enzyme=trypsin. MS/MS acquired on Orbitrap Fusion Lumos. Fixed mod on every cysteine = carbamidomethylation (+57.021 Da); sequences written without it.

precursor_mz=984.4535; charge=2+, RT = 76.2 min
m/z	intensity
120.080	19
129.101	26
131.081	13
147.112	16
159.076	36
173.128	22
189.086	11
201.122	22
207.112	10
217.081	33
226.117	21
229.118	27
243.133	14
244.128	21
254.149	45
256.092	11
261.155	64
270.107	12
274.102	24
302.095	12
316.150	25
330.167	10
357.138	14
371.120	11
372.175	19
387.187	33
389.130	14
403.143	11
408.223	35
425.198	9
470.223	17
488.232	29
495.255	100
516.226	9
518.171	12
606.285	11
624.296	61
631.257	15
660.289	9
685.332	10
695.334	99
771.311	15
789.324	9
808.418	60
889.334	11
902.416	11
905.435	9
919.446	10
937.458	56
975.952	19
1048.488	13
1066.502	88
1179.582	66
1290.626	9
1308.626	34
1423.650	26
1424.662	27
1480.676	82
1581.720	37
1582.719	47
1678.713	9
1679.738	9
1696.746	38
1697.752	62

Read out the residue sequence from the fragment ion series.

Precursor: m/z 984.4535; charge: 2+; neutral mass: 1966.892 Da.

y-ion ladder, read starting at the C-terminus, from H2O plus a proton (19.018):
y1 147.112: +128.094 = K
y2 261.155: +114.043 = N
y3 408.223: +147.068 = F
y4 495.255: +87.032 = S
y5 624.296: +129.041 = E
y6 695.334: +71.038 = A
y7 808.418: +113.084 = L/I
y8 937.458: +129.040 = E
y9 1066.502: +129.044 = E
y10 1179.582: +113.080 = L/I
y11 1308.626: +129.044 = E
y12 1423.650: +115.024 = D
y13 1480.676: +57.026 = G
y14 1581.720: +101.044 = T
y15 1696.746: +115.026 = D
From: last y ion; to: whole peptide (MH+); difference: 271.15 = residues left unassigned

We read the b series from the N-terminus, starting from a proton (1.007):
b2 159.076: +158.069 = tentatively A + S, or G + T, order unknown
b4 387.187: +228.111 = tentatively D + L/I, or E + V, or M + P, order unknown
b5 488.232: +101.045 = T
b7 660.289: +172.057 = tentatively D + G, order unknown
b8 789.324: +129.035 = E
b9 902.416: +113.092 = L/I

Joining the ladders at b 159.076 and y 1696.746: 113.08 = L/I

Partial sequence: [158.069 Da]LDTGDELEELAESFNK. Leu and Ile weigh the same, so both are written L.

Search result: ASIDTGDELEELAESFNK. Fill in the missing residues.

The gap of 158.069 is AS, calculated 158.069.
Its calculated mass is 1966.901 Da, and the precursor gives 1966.892.

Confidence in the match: almost certain
Peak assignments:
m/z 147.112: y1
m/z 261.155: y2
m/z 408.223: y3
m/z 495.255: y4
m/z 624.296: y5
m/z 695.334: y6
m/z 808.418: y7
m/z 937.458: y8
m/z 1066.502: y9
m/z 1179.582: y10
m/z 1308.626: y11
m/z 1423.650: y12
m/z 1480.676: y13
m/z 1581.720: y14
m/z 1696.746: y15
m/z 159.076: b2
m/z 387.187: b4
m/z 488.232: b5
m/z 660.289: b7
m/z 789.324: b8
m/z 902.416: b9
m/z 129.101: y1-H2O
m/z 244.128: y2-NH3
m/z 606.285: y5-H2O
m/z 919.446: y8-H2O
m/z 1048.488: y9-H2O
m/z 1290.626: y11-H2O
m/z 1679.738: y15-NH3
m/z 254.149: b3-H2O
m/z 470.223: b5-H2O
m/z 771.311: b8-H2O
m/z 131.081: a2
m/z 975.952: prec-NH3++
m/z 173.128: int SI-CO
m/z 189.086: int DT-CO
m/z 201.122: int SI
m/z 217.081: int DT
m/z 229.118: int ID
m/z 243.133: int EL
m/z 256.092: int DTG-H2O
m/z 274.102: int DTG
m/z 302.095: int GDE
m/z 316.150: int SID
m/z 330.167: int IDT
m/z 372.175: int ELE
m/z 389.130: int DTGD
m/z 403.143: int TGDE
m/z 120.080: immonium F
m/z 1424.662: y12 iso1
m/z 1582.719: y14 iso1
m/z 1697.752: y15 iso1